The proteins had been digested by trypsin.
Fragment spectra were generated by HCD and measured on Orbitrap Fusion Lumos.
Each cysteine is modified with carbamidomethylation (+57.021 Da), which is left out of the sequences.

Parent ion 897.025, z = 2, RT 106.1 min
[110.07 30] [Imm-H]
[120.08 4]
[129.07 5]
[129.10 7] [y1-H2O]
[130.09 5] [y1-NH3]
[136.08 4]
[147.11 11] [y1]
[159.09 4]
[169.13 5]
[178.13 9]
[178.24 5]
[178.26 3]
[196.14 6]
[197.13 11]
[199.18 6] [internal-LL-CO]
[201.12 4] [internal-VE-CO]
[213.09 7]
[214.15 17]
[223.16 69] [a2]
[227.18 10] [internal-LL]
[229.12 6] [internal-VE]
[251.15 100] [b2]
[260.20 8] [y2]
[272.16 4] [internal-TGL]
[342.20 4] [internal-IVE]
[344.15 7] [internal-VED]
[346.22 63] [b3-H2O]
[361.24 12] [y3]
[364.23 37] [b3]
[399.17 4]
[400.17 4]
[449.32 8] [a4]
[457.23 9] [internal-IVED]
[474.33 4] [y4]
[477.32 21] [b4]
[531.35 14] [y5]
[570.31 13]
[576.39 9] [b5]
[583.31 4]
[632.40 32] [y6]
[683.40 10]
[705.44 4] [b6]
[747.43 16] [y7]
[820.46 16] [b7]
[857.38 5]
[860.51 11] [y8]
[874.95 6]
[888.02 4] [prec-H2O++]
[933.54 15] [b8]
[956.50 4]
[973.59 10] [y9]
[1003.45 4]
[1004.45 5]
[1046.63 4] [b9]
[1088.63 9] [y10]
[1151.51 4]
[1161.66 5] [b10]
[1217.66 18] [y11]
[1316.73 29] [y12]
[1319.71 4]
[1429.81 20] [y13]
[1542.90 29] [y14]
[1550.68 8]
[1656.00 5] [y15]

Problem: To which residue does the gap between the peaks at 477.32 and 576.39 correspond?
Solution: That is a gap of 99.07, so it matches valine (V) (residue mass 99.07).

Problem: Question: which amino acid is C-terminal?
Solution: K, lysine.

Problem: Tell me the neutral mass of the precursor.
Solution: The calculation (m/z − 1.00728) × 2 returns 1792.035 Da.

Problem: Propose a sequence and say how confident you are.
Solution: HLLIVEDIIDTGLTLK 99%